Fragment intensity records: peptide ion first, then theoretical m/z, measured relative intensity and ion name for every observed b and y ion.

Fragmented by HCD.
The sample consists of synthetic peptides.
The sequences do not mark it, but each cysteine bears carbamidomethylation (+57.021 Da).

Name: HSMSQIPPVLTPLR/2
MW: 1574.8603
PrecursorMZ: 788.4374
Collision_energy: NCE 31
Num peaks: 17
175.12 3 y1
225.10 23 b2
356.14 5 b3
385.26 3 y3
443.17 4 b4
446.78 3 y8(2+)
486.30 3 y4
571.23 14 b5
599.39 2 y5
684.31 33 b6
795.51 6 y7
892.56 100 y8
1005.65 11 y9
1133.70 5 y10
1220.74 12 y11
1351.78 13 y12
1438.81 9 y13

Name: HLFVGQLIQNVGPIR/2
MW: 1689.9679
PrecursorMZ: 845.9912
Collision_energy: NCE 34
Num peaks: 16
175.12 23 y1
251.15 100 b2
398.22 25 b3
442.28 14 y4
497.29 7 b4
541.35 5 y5
655.39 6 y6
682.37 7 b6
783.45 15 y7
795.45 5 b7
896.53 18 y8
1009.62 14 y9
1137.67 10 y10
1194.70 61 y11
1293.76 37 y12
1440.83 84 y13

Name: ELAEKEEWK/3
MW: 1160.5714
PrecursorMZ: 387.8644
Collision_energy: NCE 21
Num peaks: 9
147.11 3 y1
333.19 9 y2
360.19 15 y5(2+)
424.71 17 y6(2+)
460.23 100 y7(2+)
462.23 2 y3
516.77 3 y8(2+)
591.28 5 y4
719.37 4 y5

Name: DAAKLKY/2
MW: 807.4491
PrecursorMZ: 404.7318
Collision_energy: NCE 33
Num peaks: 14
182.08 100 y1
187.07 75 b2
258.11 11 b3
276.18 6 y4(2+)
310.18 65 y2
311.70 20 y5(2+)
347.22 29 y6(2+)
386.20 9 b4
423.26 34 y3
499.29 34 b5
551.36 38 y4
622.39 57 y5
627.38 3 b6
693.43 3 y6

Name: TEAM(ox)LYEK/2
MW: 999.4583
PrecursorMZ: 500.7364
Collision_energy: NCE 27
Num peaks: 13
147.11 6 y1
231.10 47 b2
276.16 5 y2
302.13 5 b3
385.69 4 y6(2+)
439.22 9 y3
449.17 3 b4
450.21 1 y7(2+)
552.30 10 y4
562.25 2 b5
699.34 13 y5
770.38 100 y6
899.42 14 y7

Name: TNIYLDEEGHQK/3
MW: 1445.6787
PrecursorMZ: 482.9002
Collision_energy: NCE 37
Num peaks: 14
147.11 13 y1
216.10 100 b2
275.17 15 y2
329.18 12 b3
412.23 20 y3
421.69 5 y7(2+)
469.25 39 y4
478.23 5 y8(2+)
559.76 4 y9(2+)
598.29 28 y5
727.34 30 y6
842.36 77 y7
955.45 40 y8
1118.51 12 y9

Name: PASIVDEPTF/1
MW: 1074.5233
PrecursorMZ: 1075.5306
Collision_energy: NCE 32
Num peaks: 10
169.10 26 b2
256.13 100 b3
267.13 23 y2
364.19 63 y3
369.21 99 b4
468.28 42 b5
493.23 7 y4
583.31 68 b6
712.35 27 b7
809.40 4 b8

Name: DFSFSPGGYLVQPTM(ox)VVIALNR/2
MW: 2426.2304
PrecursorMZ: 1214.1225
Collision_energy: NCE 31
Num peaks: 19
175.12 5 y1
263.10 9 b2
289.16 9 y2
350.13 15 b3
402.25 13 y3
473.28 25 y4
584.24 4 b5
586.37 22 y5
685.44 12 y6
922.51 24 y17(2+)
958.39 4 b9
1071.48 6 b10
1129.64 100 y10
1257.70 61 y11
1298.61 3 b12
1356.77 33 y12
1469.85 22 y13
1632.91 3 y14
1844.01 20 y17

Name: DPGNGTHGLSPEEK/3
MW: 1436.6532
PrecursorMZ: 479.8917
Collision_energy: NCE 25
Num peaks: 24
147.11 5 y1
213.09 13 b2
251.63 6 y4(2+)
270.11 4 b3
276.16 12 y2
295.15 3 y5(2+)
340.14 3 b7(2+)
368.65 2 b8(2+)
384.15 3 b4
448.73 8 y8(2+)
468.71 3 b10(2+)
499.25 4 y9(2+)
502.25 15 y4
527.76 14 y10(2+)
581.76 3 b12(2+)
584.78 13 y11(2+)
589.28 8 y5
613.29 100 y12(2+)
661.82 10 y13(2+)
702.37 3 y6
759.39 11 y7
849.38 2 b9
896.45 2 y8
936.42 1 b10

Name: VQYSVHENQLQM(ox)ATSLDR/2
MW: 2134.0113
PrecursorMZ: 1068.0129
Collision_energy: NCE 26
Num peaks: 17
175.12 60 y1
228.13 60 b2
391.20 20 b3
490.26 40 y4
662.35 20 y6
714.36 60 b6
779.87 100 y13(2+)
843.40 60 b7
872.92 40 y15(2+)
937.44 40 y8
954.45 80 y16(2+)
1050.52 40 y9
1198.59 40 b10
1292.63 40 y11
1326.64 20 b11
1421.67 60 y12
1558.73 80 y13

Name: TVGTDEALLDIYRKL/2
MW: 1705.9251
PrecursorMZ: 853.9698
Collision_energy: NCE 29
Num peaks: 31
201.12 38 b2
258.14 12 b3
260.20 9 y2
359.19 6 b4
416.30 15 y3
517.32 1 y8(2+)
552.84 3 y9(2+)
579.36 27 y4
603.26 4 b6
617.36 6 y10(2+)
674.30 9 b7
674.88 6 y11(2+)
692.45 42 y5
724.38 3 b13(2+)
725.40 12 y12(2+)
753.91 100 y13(2+)
787.38 8 b8
788.42 7 b14(2+)
803.45 14 y14(2+)
807.47 62 y6
900.47 2 b9
920.56 66 y7
1015.49 7 b10
1033.64 44 y8
1104.68 40 y9
1128.58 1 b11
1233.72 22 y10
1348.75 26 y11
1447.74 6 b13
1449.79 7 y12
1506.82 57 y13

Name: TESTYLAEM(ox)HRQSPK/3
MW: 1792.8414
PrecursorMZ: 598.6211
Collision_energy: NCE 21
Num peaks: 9
231.10 32 b2
318.13 4 b3
514.75 1 y8(2+)
550.27 5 y9(2+)
606.81 10 y10(2+)
688.34 11 y11(2+)
738.87 11 y12(2+)
782.38 100 y13(2+)
846.90 3 y14(2+)

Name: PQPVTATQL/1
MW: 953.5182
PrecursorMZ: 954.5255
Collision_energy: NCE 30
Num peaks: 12
226.12 100 b2
260.16 6 y2
323.17 13 b3
361.21 9 y3
422.24 57 b4
432.25 4 y4
523.29 19 b5
533.29 10 y5
594.32 21 b6
695.37 12 b7
729.41 80 y7
823.43 7 b8

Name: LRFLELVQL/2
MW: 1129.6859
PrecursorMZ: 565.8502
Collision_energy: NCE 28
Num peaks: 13
132.10 8 y1
260.16 25 y2
270.19 1 b2
330.20 2 b5(2+)
359.23 3 y3
386.74 9 b6(2+)
436.27 7 b7(2+)
500.30 2 b8(2+)
530.34 4 b4
659.39 27 b5
772.47 83 b6
871.54 100 b7
999.60 18 b8